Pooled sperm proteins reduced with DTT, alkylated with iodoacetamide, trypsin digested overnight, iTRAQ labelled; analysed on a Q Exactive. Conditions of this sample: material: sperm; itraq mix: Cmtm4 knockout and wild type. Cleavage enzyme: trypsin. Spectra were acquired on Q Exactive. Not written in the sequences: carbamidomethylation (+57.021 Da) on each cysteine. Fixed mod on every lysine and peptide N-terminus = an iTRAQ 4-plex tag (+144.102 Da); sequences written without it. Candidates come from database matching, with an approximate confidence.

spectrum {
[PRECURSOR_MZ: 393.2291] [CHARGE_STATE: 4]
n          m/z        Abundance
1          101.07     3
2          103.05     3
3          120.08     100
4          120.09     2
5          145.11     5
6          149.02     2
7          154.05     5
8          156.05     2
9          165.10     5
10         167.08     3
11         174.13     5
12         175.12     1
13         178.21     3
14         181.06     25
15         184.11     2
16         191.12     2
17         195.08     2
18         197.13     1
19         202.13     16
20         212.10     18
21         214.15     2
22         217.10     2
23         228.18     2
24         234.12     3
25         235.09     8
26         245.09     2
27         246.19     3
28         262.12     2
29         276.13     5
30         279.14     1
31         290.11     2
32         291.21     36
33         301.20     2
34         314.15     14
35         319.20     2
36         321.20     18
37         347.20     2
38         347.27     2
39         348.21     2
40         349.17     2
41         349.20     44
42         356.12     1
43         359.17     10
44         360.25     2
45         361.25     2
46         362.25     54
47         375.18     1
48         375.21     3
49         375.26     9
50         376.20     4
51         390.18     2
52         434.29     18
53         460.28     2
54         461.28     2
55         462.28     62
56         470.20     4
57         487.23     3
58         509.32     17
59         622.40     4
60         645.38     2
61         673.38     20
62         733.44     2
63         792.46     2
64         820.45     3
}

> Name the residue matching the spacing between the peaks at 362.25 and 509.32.
The distance between the peaks is 147.07, which fits the residue mass of phenylalanine (F), 147.07.

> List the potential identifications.
GFLPNFQLFAK - 99%

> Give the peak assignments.
101.07 immonium Q | 120.08 immonium F | 145.11 cleaved tag | 174.13 a1 | 184.11 internal PN-CO | 202.13 b1 | 212.10 internal PN | 234.12 internal NF-CO | 262.12 internal NF | 276.13 internal FQ | 291.21 y1 | 321.20 a2 | 349.20 b2 | 359.17 internal PNF | 362.25 y2 | 390.18 internal NFQ | 434.29 a3 | 462.28 b3 | 487.23 internal PNFQ | 509.32 y3 | 622.40 y4 | 645.38 a5 | 673.38 b5 | 733.44 y5-NH3 | 820.45 b6

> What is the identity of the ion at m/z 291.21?
The signal at m/z 291.21 corresponds to y1, namely the last residue (K), charge 1+.